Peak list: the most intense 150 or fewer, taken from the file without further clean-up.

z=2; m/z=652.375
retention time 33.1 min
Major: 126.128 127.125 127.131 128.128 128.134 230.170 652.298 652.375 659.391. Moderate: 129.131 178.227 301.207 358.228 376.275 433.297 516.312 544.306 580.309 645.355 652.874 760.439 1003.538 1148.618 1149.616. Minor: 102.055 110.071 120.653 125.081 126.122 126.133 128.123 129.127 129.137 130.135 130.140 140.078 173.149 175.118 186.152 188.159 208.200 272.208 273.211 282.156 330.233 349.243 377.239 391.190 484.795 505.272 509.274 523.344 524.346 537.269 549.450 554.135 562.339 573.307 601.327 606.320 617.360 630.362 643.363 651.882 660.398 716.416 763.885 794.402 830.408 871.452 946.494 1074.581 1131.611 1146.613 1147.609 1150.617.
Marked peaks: {"102.055": "E immonium", "126.122": "reporter ion", "126.128": "reporter ion", "126.133": "reporter ion", "127.125": "reporter ion", "127.131": "reporter ion", "128.123": "reporter ion", "128.128": "reporter ion", "128.134": "reporter ion", "129.127": "reporter ion", "129.131": "reporter ion", "129.137": "reporter ion", "130.135": "reporter ion", "130.140": "reporter ion", "230.170": "cleaved tag", "273.211": "a1", "301.207": "b1", "330.233": "a2", "358.228": "b2", "376.275": "y1", "433.297": "y2", "516.312": "a3", "544.306": "b3", "562.339": "y3", "617.360": "a4", "643.363": "precursor-H2O++", "645.355": "b4", "652.375": "precursor++", "652.874": "precursor++ M+1", "659.391": "y4", "660.398": "y4 M+1", "760.439": "y5", "871.452": "b6", "1003.538": "y7"}
Proposed peptide: (tmt)-AGWTPEGK(tmt)
Conf.: 99%
Modifications: a TMT 6/10/11-plex tag on the N-terminus and a TMT 6/10/11-plex tag on K8
Theoretical neutral mass: 1302.7338 Da
Share of listed intensity explained: 74%
Backbone bonds with an ion: 7 of 7
Protein match: dipeptidyl-peptidase IV (Dpp8, A6J5D8)
Organism: Rattus norvegicus

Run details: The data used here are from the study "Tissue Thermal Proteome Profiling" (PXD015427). organism=Rattus norvegicus. Proteolytic enzyme: trypsin. The fragmentation method was HCD, and the measurements were made on Q Exactive.